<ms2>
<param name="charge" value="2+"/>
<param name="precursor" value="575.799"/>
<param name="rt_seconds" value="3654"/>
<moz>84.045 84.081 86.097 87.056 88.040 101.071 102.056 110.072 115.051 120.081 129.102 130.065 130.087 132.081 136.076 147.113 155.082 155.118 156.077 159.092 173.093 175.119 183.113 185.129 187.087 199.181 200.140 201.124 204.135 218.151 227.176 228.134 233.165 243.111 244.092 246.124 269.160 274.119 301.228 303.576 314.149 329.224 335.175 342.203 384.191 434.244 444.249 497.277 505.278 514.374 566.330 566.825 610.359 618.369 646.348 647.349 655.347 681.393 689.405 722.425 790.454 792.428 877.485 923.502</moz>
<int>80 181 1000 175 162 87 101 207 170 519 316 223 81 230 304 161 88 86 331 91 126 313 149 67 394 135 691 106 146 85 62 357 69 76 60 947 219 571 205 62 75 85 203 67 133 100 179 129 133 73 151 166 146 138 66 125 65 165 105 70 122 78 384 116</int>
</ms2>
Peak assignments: 147.11 y1 +K, 204.14 y2 +G, 335.18 y3 +M, 434.24 y4 +V, 505.28 y5 +A, 618.37 y6 +L, 689.41 y7 +A, 790.45 y8 +T, 877.49 y9 +S, 274.12 b2 +SW, 129.10 y1-H2O, 130.09 y1-NH3, 246.12 a2, 84.08 imm K-NH3, 86.10 imm L/I, 159.09 imm W
Putative peptide: SWSTALAVMGK
P(correct): 99%
Modified residues: none; Monoisotopic mass: 1149.5852 Da; Explained intensity: 37%; Cleavages seen: 9 of 10; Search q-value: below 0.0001; Neutral mass: 1149.583 Da; Order not shown by the fragments: S1-W2

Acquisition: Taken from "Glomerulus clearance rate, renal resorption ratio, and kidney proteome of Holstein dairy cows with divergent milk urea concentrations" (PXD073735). The sample was obtained from Bos taurus. Sample conditions: strain: German Holstein; material: kidney cortex and medulla; medium: total mixed ration, 15% crude protein. The protease used was trypsin. The instrument used was Q Exactive HF.